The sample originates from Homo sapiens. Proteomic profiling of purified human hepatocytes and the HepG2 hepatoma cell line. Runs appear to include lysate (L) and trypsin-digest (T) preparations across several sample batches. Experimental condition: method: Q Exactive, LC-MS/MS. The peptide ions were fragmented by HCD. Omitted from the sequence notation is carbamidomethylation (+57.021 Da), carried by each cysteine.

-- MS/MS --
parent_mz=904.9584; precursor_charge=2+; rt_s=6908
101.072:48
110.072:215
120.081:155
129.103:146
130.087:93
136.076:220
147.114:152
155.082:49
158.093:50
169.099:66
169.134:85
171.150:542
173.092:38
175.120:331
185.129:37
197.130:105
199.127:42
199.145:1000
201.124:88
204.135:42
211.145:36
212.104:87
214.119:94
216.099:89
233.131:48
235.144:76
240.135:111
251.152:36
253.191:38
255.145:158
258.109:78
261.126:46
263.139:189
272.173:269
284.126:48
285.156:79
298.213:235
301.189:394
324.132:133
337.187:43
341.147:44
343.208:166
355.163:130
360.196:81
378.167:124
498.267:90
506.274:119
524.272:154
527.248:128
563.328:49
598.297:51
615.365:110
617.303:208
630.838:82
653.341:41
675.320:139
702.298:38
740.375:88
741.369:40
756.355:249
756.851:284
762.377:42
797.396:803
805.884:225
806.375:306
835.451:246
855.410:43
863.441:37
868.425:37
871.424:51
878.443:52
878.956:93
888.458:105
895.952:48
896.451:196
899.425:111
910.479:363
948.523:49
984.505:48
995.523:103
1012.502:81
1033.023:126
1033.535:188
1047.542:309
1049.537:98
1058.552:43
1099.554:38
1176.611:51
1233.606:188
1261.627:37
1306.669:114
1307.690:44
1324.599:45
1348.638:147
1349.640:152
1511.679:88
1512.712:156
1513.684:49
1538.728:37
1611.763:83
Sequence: VVVYDGEHLGSFYAPR (confidence 99%)
Modifications: none
Mass error: +7.1 ppm
Matched intensity: 60%
Backbone bonds with an ion: 14 of 15
Organism: Homo sapiens
Peak annotations: immonium H (110.072), immonium F (120.081), immonium Y (136.076), y1-17 (158.093), int(AP) (169.099), a2 (171.150), y1 (175.120), b2 (199.145), int(VY-28) (235.144), int(HL) (251.152), y2-17 (255.145), int(VY) (263.139), y2 (272.173), b3 (298.213), int(GEH) (324.132), y3 (343.208), int(VYD) (378.167), y4 (506.274), y9^2+ (524.272), y11^2+ (617.303), y5 (653.341), y6 (740.375), y13^2+ (756.355), y13^2+ isotope (756.851), b7 (762.377), y7 (797.396), y14^2+ (805.884), y15^2+ (855.410), prec-18^2+ (895.952), prec-17^2+ (896.451), b8 (899.425), y8 (910.479), b9 (1012.502), y9 (1047.542), y11 (1233.606), y12 (1348.638), y12 isotope (1349.640), y13 (1511.679)